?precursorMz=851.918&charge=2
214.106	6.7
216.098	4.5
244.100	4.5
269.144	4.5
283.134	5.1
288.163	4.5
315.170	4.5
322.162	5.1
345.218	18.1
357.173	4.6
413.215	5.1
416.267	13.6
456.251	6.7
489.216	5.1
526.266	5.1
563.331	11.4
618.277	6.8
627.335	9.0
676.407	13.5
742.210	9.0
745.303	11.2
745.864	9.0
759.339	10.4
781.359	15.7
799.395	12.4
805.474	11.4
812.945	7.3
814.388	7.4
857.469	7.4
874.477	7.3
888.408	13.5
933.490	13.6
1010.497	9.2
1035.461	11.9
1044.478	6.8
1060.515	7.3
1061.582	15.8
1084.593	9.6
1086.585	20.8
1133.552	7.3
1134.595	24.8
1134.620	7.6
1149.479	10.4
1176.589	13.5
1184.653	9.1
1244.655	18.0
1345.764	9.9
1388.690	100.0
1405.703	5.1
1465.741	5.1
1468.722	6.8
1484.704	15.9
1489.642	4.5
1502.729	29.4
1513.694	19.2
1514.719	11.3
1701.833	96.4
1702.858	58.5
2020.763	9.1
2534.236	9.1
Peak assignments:
* 345.22 = y3+ +GLR
* 416.27 = y4+ +A
* 563.33 = y5+ +F
* 676.41 = y6+ +L
* 805.47 = y7+ +E
* 933.49 = y8+ +Q
* 1061.58 = y9+ +Q
* 1176.59 = y10+ +D
* 1388.69 = y12+ +PD
* 1502.73 = y13+ +N
* 315.17 = b3+ +SIN
* 1484.70 = y13-H2O+
* 799.40 = y14-H2O++
* 1702.86 = parent+
Matches: {"SINPDDQQELFAGLR": "99%"}
Formula: C73H115N21O26
Intensity explained: 40%
Bonds covered: 10 of 14
Stretches of unproven order: S1-I2, P4-D5, G13-R15

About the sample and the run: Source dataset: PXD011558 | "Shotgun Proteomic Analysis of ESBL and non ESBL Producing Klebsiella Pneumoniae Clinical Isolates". Sample organism: Klebsiella pneumoniae subsp. pneumoniae KP5-1. Protein digestion was performed with trypsin. Mass spectrometer: TripleTOF 5600.